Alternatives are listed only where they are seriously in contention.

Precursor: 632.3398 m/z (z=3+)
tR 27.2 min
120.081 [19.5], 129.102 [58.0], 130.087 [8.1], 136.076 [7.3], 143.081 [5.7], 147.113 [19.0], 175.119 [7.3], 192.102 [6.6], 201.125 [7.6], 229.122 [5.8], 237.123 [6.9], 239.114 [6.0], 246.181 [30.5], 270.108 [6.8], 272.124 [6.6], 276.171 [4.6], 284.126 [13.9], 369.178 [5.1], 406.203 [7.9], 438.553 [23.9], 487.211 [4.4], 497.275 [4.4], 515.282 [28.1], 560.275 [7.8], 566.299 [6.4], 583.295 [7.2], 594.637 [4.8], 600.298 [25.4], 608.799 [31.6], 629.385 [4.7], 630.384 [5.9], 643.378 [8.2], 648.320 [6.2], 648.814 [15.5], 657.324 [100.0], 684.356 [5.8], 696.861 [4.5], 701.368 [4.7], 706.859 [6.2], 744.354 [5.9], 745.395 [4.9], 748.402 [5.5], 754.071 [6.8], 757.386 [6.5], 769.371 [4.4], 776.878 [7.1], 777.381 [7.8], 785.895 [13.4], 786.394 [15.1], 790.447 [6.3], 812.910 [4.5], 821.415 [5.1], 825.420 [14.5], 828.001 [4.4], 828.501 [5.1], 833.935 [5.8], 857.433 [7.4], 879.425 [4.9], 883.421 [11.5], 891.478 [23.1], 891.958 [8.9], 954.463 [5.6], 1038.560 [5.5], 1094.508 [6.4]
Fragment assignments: 147.113 y1 +K; 246.181 y2 +V; 515.282 y5 +PGD; 643.378 y6 +K; 790.447 y7 +F; 891.478 y8 +T; 1038.560 y9 +F; 684.356 y12++ +ESL; 748.402 y13++ +K; 833.935 y15++ +GN; 594.637 y16+++ +D; 229.122 b2 +ID; 657.324 b6; 744.354 b7 +S; 857.433 b8 +L; 825.420 b15++; 129.102 y1-H2O; 130.087 y1-NH3; 497.275 y5-H2O; 201.125 a2; 270.108 int(PGD); 272.124 int(GDV); 276.171 int(FK); 369.178 int(PGDV); 120.081 imm(F)
Shortlist: {"IDGNKESLFTFKPGDVK": "confident"}
Modified residues: none
Formula: C86H135N21O27
Bond coverage: 13 of 16
Protein match: Cell division protein FtsA (Amuc_1101, B2UR42)
Position in protein: 536-552
Measured neutral mass: 1893.998 Da
Likely co-fragmented peptide: GKGEDIPADAGTVPPWMTPSGRER, 4+, precursor 631.81. Ions: 175.119 y1; 487.211 b5; 600.298 b6; 701.368 y6; 883.421 b9

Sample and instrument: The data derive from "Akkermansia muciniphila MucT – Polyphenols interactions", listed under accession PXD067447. The sample was taken from Akkermansia muciniphila ATCC BAA-835. The proteins were cleaved with trypsin. Fragment spectra were generated by HCD and measured on Orbitrap Exploris 480.